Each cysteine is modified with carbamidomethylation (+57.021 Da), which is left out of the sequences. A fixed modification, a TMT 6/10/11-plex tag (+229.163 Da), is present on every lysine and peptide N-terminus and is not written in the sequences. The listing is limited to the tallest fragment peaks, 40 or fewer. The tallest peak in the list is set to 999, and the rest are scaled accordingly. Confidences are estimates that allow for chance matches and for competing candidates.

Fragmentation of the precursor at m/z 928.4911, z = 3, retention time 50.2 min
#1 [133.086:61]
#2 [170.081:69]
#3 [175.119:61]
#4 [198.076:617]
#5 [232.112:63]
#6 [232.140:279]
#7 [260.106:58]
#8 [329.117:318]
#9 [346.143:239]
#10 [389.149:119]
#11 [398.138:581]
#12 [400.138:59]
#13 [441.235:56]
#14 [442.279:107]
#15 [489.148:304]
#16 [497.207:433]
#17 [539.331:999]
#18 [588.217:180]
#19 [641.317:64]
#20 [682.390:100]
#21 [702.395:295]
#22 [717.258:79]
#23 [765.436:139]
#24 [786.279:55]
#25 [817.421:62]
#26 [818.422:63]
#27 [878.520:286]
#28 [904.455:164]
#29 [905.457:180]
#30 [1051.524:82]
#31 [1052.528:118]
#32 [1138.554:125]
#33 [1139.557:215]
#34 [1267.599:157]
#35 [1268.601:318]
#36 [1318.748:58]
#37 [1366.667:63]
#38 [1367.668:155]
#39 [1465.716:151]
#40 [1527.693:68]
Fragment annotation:
- 878.520: b6
- 1465.716: y13
- 765.436: b5
- 1052.528: y9-H2O
- 682.390: y6
- 641.317: y11^2
- 175.119: y1
- 1318.748: b10
Sequences that fit: {"FTSSLLPTLEPSPNMEQPAELPR": "90%"}
Monoisotopic mass: 2782.4414 Da
Precursor mass error: +3.6 ppm
Matched intensity: 13%
Bond coverage: 6 of 22
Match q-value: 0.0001
Residues whose order the peaks leave open: F1-L5, P7-E10, P11-S12, P13-Q17, P18-P22

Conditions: This sample is of Rattus norvegicus origin. The sample: material: adenohypophysis; multiplexed conditions: negative control and GnRH (gonadorelin) treated. The digest was prepared with trypsin. Peptides were fragmented with HCD and the spectra were recorded on Q Exactive HF.